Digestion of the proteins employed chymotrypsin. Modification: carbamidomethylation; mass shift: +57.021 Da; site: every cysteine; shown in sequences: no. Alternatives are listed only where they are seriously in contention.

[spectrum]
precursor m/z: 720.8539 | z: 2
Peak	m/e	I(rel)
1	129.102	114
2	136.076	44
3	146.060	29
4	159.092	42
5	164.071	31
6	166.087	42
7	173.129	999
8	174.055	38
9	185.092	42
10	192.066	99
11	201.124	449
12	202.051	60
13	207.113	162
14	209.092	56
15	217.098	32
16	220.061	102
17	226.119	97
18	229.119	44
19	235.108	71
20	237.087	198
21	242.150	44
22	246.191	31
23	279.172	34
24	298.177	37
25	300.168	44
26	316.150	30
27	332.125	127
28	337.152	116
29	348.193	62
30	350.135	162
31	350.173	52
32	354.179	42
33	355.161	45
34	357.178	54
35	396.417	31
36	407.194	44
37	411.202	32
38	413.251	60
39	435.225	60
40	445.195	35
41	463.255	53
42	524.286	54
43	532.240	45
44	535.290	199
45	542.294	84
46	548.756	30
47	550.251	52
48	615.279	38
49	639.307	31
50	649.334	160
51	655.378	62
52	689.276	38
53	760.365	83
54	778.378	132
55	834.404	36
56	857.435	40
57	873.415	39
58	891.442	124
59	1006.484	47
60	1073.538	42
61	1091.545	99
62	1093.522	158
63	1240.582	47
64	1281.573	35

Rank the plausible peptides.
SIFSDIENKGIW[Dioxidation]
Est. probability: 90%
Alternatives: none

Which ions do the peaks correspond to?
237.087 y1, 350.173 y2, 407.194 y3, 535.290 y4, 649.334 y5, 778.378 y6, 891.442 y7, 1006.484 y8, 1093.522 y9, 1240.582 y10, 201.124 b2, 348.193 b3, 435.225 b4, 550.251 b5, 1091.545 b10, 760.365 y6-H2O, 532.240 b5-H2O, 1073.538 b10-H2O, 173.129 a2, 207.113 FS-CO internal, 217.098 FS-H2O internal, 229.119 DI internal, 235.108 FS internal, 300.168 NKG internal, 316.150 SDI internal, 332.125 FSD-H2O internal, 350.135 FSD internal, 357.178 IEN internal, 413.251 NKGI internal, 445.195 SDIE internal, 159.092 immonium W

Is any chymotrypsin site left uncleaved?
Yes: after F3 (1 in all).